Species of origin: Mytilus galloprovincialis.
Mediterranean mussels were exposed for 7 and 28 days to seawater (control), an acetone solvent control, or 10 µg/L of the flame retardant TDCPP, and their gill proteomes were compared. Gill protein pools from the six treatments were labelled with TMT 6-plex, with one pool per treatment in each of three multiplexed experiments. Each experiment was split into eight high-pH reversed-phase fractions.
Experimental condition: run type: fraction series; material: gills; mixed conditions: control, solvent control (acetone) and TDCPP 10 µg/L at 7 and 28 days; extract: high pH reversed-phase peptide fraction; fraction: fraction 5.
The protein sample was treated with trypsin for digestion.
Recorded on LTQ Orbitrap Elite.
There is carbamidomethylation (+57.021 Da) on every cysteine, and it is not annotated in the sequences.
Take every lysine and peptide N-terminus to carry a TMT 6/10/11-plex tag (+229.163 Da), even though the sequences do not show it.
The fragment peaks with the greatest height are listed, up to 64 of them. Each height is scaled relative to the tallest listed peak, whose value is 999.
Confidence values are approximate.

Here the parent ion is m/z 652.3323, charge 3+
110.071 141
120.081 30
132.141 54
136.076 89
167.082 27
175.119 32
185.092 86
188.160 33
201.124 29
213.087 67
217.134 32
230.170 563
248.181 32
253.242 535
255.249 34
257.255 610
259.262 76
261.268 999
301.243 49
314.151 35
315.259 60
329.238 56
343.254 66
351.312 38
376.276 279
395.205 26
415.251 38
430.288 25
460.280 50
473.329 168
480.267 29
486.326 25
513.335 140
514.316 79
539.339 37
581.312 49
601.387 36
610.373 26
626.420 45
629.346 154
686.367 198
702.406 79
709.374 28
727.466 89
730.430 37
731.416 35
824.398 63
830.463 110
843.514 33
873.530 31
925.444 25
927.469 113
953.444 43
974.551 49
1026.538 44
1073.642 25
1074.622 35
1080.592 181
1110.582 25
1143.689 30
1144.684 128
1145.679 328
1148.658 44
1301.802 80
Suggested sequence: YSTQDEYGTAAYK
Reliability: 90%
Mods: only the fixed ones
Theoretical neutral mass: 1953.9726 Da
Matched intensity: 18%
Cleavages seen: 8 of 12
What each peak is:
immonium Y: 136.08
whole tag: 230.17
y(1): 376.28
b(2): 480.27
y(2): 539.34
b(3): 581.31
y(3): 610.37
b(4): 709.37
b(5): 824.40
a(6): 925.44
b(6): 953.44